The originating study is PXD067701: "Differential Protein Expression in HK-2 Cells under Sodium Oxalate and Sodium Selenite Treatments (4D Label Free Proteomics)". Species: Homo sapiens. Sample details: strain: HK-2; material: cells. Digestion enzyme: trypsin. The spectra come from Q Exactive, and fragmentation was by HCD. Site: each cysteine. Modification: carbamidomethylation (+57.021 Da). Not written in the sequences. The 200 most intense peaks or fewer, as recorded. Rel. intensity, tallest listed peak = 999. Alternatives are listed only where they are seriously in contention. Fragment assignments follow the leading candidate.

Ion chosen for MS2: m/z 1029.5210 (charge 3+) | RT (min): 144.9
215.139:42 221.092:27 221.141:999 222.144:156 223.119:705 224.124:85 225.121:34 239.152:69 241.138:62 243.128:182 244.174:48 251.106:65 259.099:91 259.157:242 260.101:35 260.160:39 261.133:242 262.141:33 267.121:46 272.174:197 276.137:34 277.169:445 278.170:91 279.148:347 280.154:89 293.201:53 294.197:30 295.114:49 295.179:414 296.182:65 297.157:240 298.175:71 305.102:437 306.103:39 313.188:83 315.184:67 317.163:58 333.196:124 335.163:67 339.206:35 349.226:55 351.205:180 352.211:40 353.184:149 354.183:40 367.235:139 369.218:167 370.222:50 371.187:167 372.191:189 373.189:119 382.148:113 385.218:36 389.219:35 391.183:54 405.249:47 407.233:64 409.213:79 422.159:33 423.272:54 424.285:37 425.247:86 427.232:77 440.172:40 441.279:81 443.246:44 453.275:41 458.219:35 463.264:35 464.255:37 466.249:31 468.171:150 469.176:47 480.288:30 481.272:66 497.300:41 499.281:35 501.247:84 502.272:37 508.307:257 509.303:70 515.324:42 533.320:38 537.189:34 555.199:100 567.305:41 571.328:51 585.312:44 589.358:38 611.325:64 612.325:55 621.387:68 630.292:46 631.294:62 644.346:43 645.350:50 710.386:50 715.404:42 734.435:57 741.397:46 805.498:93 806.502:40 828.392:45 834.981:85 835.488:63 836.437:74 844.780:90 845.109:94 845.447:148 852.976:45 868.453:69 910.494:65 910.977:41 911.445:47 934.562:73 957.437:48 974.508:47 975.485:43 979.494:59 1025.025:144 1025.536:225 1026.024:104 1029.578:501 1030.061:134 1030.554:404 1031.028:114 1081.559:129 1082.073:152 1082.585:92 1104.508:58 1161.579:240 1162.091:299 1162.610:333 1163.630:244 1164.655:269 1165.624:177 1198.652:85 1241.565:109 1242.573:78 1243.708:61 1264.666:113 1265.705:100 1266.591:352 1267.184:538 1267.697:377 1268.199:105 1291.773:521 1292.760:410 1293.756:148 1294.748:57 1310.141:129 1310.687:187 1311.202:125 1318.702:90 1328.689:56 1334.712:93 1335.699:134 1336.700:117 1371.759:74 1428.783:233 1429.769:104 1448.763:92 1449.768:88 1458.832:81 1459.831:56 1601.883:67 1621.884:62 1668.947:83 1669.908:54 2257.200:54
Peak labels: 508.307 (y4), 621.387 (y5), 805.498 (y7), 934.562 (y8), 1291.773 (y11), 1428.783 (y12), 852.976 (y14++), 910.494 (y15++), 974.508 (y16++), 1025.025 (y17++), 1081.559 (y18++), 1161.579 (y19++), 305.102 (b2), 468.171 (b3), 555.199 (b4), 515.324 (y9-H2O++), 537.189 (b4-H2O), 440.172 (a3), 306.103 (b2 isotope), 469.176 (b3 isotope), 806.502 (y7 isotope), 1025.536 (y17++ isotope)
Hits:
1) [+42.0106]-MMYSPICLTQDEFHPFIEALLPHVR: 99%
Mods: acetylation on the N-terminus
Molecular formula: C141H212N34O38S3
Monoisotopic mass: 3085.4864 Da
Precursor error: +17.7 ppm
Explained intensity: 15%
Organism: Homo sapiens
Precursor neutral mass: 3085.541 Da
Order not shown by the fragments: M1-M2, P5-I6, E12-F13, P15-I17, A19-L20, P22-R25